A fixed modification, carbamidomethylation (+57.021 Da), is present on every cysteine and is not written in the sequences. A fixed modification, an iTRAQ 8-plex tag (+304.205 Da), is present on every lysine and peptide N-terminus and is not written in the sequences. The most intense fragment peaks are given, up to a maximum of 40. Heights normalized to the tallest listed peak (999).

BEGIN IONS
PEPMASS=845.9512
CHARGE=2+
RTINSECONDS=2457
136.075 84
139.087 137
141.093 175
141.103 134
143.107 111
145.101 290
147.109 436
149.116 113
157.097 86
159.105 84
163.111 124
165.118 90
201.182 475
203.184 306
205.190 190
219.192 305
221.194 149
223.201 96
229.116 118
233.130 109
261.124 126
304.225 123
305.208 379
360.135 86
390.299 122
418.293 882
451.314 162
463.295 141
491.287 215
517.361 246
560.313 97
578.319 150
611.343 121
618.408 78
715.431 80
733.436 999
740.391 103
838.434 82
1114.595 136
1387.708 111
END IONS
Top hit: WSPYIECK
Match probability: 90%
PTMs: only the fixed ones; Error: -7.8 ppm; Share of listed intensity explained: 19%; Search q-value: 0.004
Explained peaks:
305.208 tag ion
491.287 b1+
451.314 y1+
578.319 b2+
463.295 a1+
611.343 y2+
740.391 y3+
560.313 b2-H2O+
136.075 imm Y
838.434 b4+

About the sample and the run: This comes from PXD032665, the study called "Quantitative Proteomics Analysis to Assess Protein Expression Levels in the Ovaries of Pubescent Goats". The sample was taken from Capra hircus. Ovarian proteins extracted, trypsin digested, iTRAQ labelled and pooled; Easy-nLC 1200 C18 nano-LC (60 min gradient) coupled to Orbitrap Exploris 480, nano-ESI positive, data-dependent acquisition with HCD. Sample details: strain: Anhui white goat; material: ovary; itraq mix: prepubertal and pubertal ovaries. Digestion: trypsin.